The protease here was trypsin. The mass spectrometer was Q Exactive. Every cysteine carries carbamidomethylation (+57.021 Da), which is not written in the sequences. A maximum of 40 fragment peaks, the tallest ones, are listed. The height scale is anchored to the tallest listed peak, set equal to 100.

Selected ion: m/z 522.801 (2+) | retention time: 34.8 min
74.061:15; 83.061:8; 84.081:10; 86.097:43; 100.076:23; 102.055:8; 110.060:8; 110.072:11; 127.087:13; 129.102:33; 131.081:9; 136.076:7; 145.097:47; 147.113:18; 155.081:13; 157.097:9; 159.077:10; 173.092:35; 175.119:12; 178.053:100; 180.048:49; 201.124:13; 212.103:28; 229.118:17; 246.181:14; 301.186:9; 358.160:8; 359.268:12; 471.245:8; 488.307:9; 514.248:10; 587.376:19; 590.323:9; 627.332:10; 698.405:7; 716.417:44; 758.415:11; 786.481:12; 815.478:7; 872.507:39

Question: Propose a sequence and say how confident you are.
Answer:
- ATGVEVEIVK (prob. 99%)

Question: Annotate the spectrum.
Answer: immonium T = 74.061, immonium K-17 = 84.081, immonium L/I = 86.097, immonium E = 102.055, y1-18 = 129.102, int. TG-28 = 131.081, a2 = 145.097, y1 = 147.113, b2-18 = 155.081, int. GV = 157.097, int. TG = 159.077, b2 = 173.092, int. VE-28 = 201.124, b3-18 = 212.103, int. VE = 229.118, y2 = 246.181, int. EVE = 358.160, y3 = 359.268, int. EVEI = 471.245, y4 = 488.307, y5 = 587.376, y6-18 = 698.405, y6 = 716.417, y8 = 872.507

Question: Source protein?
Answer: Porphobilinogen deaminase (hemC, A0A9R0NQZ3), residues 22 to 31.